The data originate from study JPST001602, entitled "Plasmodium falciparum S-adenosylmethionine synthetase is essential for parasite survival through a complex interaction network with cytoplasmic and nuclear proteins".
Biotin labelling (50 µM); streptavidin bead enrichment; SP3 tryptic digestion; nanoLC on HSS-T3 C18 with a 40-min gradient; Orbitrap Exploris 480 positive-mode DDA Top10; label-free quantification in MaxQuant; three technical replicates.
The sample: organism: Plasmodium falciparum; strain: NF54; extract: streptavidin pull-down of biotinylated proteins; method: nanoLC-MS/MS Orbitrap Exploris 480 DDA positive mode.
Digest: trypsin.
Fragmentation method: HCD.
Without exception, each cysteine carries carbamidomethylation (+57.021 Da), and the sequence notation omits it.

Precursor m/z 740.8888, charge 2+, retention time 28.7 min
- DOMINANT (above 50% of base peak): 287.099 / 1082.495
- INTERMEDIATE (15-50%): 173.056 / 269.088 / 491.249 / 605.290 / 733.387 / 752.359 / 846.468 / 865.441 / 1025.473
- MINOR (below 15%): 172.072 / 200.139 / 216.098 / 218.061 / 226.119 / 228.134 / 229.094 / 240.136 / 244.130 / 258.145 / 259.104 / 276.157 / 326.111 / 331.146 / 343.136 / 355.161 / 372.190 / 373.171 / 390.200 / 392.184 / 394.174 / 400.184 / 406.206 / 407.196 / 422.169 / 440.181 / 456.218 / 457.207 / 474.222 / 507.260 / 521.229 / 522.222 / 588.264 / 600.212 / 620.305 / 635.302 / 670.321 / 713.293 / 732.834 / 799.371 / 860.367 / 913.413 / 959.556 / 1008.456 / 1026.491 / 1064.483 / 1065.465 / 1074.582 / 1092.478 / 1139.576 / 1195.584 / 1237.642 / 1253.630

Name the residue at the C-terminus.
Arginine (R)

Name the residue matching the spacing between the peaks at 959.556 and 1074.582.
That is a gap of 115.026, so it matches aspartate (D) (residue mass 115.027).

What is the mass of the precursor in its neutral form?
Take the m/z, subtract 1.00728, multiply what remains by 2, and you get 1479.763 Da.

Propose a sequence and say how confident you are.
DKYDLIIVDSSGR
Posterior probability: 0.99

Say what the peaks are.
{"733.387": "y7", "846.468": "y8", "1237.642": "y11", "1074.582": "y10", "226.119": "b2-H2O", "620.305": "y6", "406.206": "y4", "244.130": "b2", "959.556": "y9", "522.222": "b4", "635.302": "b5", "521.229": "y5", "407.196": "b3"}
Further peaks fit a co-eluting peptide: DGNIGCLFNTNEK/2 at m/z 741.34, with b2 173.056, y2 276.157, b3 287.099, y3 390.200, b4 400.184, b5 457.207, y4 491.249, y5 605.290, y6 752.359, y7 865.441, y8 1025.473, y9 1082.495, b10 1092.478, y10 1195.584